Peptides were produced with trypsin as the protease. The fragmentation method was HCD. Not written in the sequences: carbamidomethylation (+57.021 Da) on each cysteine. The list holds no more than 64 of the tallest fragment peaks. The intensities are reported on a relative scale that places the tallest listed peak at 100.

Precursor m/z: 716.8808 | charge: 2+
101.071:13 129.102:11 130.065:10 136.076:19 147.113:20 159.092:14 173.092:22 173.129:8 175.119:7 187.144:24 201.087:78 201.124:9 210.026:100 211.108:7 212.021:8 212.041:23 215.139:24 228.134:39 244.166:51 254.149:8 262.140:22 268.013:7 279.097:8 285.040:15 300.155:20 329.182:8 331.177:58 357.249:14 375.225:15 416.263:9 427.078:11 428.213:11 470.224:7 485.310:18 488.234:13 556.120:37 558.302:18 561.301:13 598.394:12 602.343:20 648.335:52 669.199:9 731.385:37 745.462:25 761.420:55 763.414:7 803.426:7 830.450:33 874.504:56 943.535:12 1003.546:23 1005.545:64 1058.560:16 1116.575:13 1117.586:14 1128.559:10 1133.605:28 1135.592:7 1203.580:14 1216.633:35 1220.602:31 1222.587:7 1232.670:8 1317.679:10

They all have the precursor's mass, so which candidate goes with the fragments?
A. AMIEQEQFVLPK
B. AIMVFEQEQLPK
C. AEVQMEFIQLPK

(C)
Matching b and y ions: 4 for A, 5 for B and 13 for C.

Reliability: almost certain, 99%
Fragment matches: 201.087: b2+, 1005.545: y8+, 874.504: y7+, 244.166: y2+, 1133.605: y9+, 745.462: y6+, 173.092: a2+, 300.155: b3+, 147.113: y1+, 558.302: y9-H2O++, 485.310: y4+, 1117.586: y9-NH3+ isotope, 357.249: y3+, 1116.575: y9-NH3+, 101.071: immonium Q, 598.394: y5+, 129.102: y1-H2O+, 428.213: b4+, 1232.670: y10+